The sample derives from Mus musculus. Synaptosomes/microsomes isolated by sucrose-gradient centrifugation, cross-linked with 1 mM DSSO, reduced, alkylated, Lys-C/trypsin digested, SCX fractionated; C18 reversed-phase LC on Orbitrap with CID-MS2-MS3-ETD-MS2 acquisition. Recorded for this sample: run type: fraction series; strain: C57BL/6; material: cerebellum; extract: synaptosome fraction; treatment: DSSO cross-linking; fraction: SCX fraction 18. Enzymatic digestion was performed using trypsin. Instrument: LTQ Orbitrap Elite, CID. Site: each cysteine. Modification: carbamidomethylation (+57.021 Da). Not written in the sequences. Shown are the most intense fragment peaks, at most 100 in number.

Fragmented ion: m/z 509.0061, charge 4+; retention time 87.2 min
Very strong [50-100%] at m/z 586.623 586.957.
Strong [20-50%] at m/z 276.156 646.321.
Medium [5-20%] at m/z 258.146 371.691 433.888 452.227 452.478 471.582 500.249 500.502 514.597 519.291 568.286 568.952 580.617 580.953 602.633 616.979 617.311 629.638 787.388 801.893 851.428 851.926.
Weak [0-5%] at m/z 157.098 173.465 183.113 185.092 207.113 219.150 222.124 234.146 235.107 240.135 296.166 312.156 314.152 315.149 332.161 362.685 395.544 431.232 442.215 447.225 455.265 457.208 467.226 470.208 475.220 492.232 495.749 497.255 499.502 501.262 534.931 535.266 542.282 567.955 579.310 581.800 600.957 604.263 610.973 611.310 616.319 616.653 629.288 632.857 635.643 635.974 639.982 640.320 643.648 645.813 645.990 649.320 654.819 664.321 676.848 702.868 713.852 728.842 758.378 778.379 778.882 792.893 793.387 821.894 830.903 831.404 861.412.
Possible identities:
#1 PSFVSYVRPEEIHTDEK: confident
Explained intensity: 67% | Neutral mass: 2031.995 Da | Order not fixed by the main ion series: V7-E10, T14-D15
Interpreted peaks: b(15)+++ 13C = 586.957; b(15)+++ = 586.623; b(11)++ = 646.321; y(2) = 276.156; y(13)++ = 801.893; y(2)-H2O = 258.146; b(13)+++ = 514.597; y(6)++ = 371.691; y(15)+++ 13C = 617.311; b(5)-H2O = 500.249; y(15)+++ = 616.979; y(14)++ 13C = 851.926; b(16)+++ = 629.638; y(14)++ = 851.428; y(14)+++ 13C = 568.286; y(4) = 492.232; y(16)+++ = 645.990; y(14)+++ = 567.955; y(12)++ = 758.378; int IHTD = 467.226; int SF-CO = 207.113; y(13)+++ 13C = 535.266; y(13)-NH3++ = 793.387; y(13)+++ = 534.931; b(4) = 431.232; y(6)-H2O++ = 362.685; y(11)++ = 676.848; b(2) = 185.092; y(13)-H2O++ = 792.893; b(12)++ = 702.868; b(3)-H2O = 314.152; y(5) = 629.288; b(3) = 332.161; y(5)++ = 315.149; int SF = 235.107; b(10)++ = 581.800; a(2) = 157.098